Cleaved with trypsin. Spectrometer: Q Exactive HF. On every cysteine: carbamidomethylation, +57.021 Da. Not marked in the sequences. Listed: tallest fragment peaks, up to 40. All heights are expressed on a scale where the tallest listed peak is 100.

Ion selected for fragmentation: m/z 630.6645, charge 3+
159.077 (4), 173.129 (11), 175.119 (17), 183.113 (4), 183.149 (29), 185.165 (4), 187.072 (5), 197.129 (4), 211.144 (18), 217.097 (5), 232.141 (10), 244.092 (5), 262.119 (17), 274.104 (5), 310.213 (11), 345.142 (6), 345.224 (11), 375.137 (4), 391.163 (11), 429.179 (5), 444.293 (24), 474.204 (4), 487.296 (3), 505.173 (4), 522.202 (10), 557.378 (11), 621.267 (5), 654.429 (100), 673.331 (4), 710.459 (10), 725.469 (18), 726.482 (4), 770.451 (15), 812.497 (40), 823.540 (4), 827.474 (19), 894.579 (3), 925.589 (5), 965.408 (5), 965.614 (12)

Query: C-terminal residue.
Arginine (R).

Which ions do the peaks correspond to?
159.077 (AS internal) | 175.119 (y1) | 183.149 (PI-CO internal) | 187.072 (GE internal) | 211.144 (PI internal) | 232.141 (y2) | 244.092 (NE internal) | 262.119 (b2) | 274.104 (SGE internal) | 310.213 (PIV internal) | 345.142 (ASGE internal) | 345.224 (y3) | 375.137 (NEM internal) | 391.163 (b3) | 444.293 (y4) | 474.204 (NEMV internal) | 505.173 (b4-NH3) | 522.202 (b4) | 557.378 (y5) | 621.267 (b5) | 654.429 (y6) | 725.469 (y7) | 812.497 (y8) | 925.589 (y9) | 965.408 (b9)

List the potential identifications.
* FNEMVASGELSAPIVIGR, confident
Another precursor seems to contribute: LRDLIVIAAVGPGASAVLR, charge 3, m/z 631.06; its peaks: 710.459 (b6) | 770.451 (y8) | 823.540 (b7) | 827.474 (y9) | 894.579 (b8) | 965.614 (b9)